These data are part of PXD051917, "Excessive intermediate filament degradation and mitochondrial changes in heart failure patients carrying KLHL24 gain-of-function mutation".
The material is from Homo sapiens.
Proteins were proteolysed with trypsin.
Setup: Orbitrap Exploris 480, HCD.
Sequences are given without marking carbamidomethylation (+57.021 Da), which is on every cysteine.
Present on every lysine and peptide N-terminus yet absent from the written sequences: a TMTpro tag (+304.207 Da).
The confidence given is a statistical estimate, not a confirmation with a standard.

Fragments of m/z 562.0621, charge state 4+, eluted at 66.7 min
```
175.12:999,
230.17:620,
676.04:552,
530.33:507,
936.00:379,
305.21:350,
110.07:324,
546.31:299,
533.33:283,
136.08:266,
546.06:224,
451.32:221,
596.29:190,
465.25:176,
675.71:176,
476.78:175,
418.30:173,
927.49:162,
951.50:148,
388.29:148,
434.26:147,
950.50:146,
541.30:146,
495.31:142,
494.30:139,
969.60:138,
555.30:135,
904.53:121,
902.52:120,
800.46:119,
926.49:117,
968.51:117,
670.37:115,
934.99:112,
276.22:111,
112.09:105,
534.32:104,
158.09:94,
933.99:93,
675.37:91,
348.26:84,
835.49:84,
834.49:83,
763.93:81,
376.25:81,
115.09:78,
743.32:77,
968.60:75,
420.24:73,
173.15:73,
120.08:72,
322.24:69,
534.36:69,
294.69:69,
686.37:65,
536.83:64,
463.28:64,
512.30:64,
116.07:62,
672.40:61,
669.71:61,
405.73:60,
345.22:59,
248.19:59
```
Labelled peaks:
ion	m/z
y1	175.12
y6^2	495.31
b1	418.30
b3^2	345.22
b6^2	555.30
y1-NH3	158.09
b3-NH3	672.40
b4-NH3	800.46
parent-CH4SO^4	546.06
imm R-NH3	112.09
imm Y	136.08
tag ion	305.21
parent-CH4SO^4+i	546.31
Matches:
1. IRDQYEM[Oxidation]PGKLDR	probable, 90%
Modifications: oxidation on M7
Error: +0.5 ppm
Cleavages seen: 5 of 12
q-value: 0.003
Protein's organism: Homo sapiens
Stretches of unproven order: R2-D3, Q4-E6, P8-D12